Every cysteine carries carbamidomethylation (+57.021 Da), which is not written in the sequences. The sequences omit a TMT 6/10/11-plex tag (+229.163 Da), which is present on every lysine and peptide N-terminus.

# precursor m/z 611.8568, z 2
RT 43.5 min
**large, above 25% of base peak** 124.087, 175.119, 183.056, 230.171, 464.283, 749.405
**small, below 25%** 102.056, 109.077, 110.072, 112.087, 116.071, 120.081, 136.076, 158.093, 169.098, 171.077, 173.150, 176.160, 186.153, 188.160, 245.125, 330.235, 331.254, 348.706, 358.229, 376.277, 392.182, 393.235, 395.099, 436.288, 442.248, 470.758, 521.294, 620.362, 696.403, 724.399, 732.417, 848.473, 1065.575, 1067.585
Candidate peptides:
1. QYVEVLSR (almost certain)
Mods: only the fixed ones; Formula: C52[13C]4H92N13[15N]O16; Precursor mass error: +5.7 ppm; Source protein: Sacsin (Sacs, Q9JLC8); Species: Mus musculus; Measured neutral mass: 1221.699 Da
Fragment assignments: 230.171 = whole tag; 175.119 = y1; 749.405 = b4; 521.294 = b2; 136.076 = Y immonium; 358.229 = b1; 158.093 = y1-NH3; 620.362 = b3; 102.056 = E immonium; 392.182 = int. YVE; 848.473 = b5; 330.235 = a1; 112.087 = R-NH3 immonium; 245.125 = y2-NH3

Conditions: Taxonomy: Mus musculus. Conditions of this sample: material: skeletal muscle. Digestion enzyme: trypsin. For these measurements the instrument was Q Exactive HF.